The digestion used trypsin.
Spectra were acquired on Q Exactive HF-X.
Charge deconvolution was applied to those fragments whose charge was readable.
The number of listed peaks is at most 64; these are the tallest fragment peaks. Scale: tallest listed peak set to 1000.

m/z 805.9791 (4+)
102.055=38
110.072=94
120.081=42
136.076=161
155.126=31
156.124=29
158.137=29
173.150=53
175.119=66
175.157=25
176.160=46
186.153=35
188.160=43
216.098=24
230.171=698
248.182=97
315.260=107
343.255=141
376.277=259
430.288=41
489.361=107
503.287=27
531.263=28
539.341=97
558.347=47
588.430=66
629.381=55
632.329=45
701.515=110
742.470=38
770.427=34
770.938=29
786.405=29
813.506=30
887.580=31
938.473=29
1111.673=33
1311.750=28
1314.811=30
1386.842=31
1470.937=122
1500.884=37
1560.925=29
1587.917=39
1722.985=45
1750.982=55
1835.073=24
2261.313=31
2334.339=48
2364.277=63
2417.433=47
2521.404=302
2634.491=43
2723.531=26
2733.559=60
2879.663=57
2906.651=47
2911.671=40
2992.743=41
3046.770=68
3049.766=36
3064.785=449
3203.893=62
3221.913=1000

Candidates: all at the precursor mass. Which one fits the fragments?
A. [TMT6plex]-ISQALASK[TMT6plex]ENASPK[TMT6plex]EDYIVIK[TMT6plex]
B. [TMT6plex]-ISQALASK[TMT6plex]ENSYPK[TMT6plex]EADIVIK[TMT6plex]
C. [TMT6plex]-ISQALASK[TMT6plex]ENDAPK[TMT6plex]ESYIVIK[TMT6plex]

Option: B; peptide: [TMT6plex]-ISQALASK[TMT6plex]ENSYPK[TMT6plex]EADIVIK[TMT6plex]. Matched b and y ions per candidate: 13 for A, 18 for B and 13 for C.

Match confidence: very high, 99%
Fragment assignments:
| m/z | ion |
|---|---|
| 376.277 | y1 +K[TMT6plex] |
| 489.361 | y2 +I |
| 588.430 | y3 +V |
| 701.515 | y4 +I |
| 887.580 | y6 +AD |
| 1470.937 | y9 +PK[TMT6plex]E |
| 1835.073 | y12 +NSY |
| 343.255 | b1 +[TMT6plex]-I |
| 430.288 | b2 +S |
| 558.347 | b3 +Q |
| 629.381 | b4 +A |
| 742.470 | b5 +L |
| 813.506 | b6 +A |
| 1386.842 | b9 +SK[TMT6plex]E |
| 1500.884 | b10 +N |
| 1587.917 | b11 +S |
| 1750.982 | b12 +Y |
| 2334.339 | b15 +PK[TMT6plex]E |
| 315.260 | a1 |
| 1722.985 | a12 |
| 770.427 | PK[TMT6plex]EAD internal |
| 102.055 | imm E |
| 136.076 | imm Y |
| 230.171 | tag ion |